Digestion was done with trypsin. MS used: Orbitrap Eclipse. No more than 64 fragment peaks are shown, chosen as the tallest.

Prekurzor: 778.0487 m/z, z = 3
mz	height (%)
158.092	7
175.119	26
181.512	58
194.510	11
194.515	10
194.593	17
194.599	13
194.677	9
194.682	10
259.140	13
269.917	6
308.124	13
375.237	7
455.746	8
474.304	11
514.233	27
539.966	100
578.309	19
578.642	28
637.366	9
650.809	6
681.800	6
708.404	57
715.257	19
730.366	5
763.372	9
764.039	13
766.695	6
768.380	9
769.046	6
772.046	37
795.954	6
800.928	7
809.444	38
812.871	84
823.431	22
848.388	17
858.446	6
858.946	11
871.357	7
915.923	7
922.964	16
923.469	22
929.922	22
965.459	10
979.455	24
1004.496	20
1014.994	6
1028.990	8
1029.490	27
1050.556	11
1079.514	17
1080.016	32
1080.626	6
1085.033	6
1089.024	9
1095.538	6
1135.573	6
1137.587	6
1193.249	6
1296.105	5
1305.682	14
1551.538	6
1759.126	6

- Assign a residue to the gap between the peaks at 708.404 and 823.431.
  The interval measures 115.027 and matches aspartate (D), residue mass 115.027.

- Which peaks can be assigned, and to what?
    175.119 y1
  375.237 y3
  474.304 y4
  637.366 y5
  708.404 y6
  823.431 y7
  1050.556 y9
  1137.587 y10
  1305.682 y12
  809.444 y14^2+
  308.124 b3
  715.257 b6
  871.357 b7
  514.233 b8^2+
  812.871 b14^2+
  848.388 b15^2+
  929.922 b16^2+
  979.455 b17^2+
  1028.990 b18^2+
  1079.514 b19^2+
  158.092 y1-NH3
  259.140 y2-NH3
  800.928 y14-NH3^2+
  858.446 y15-NH3^2+
  922.964 y16-NH3^2+
  1004.496 y17-NH3^2+
  772.046 prec-H2O^3+
  858.946 y15-NH3^2+ isotope
  923.469 y16-NH3^2+ isotope
  1080.016 b19^2+ isotope

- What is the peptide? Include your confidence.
    SGYYEDRRPASNLDAYVVTR, 99%

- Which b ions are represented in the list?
  b3, b6, b7, b8, b14, b15, b16, b17, b18 and b19.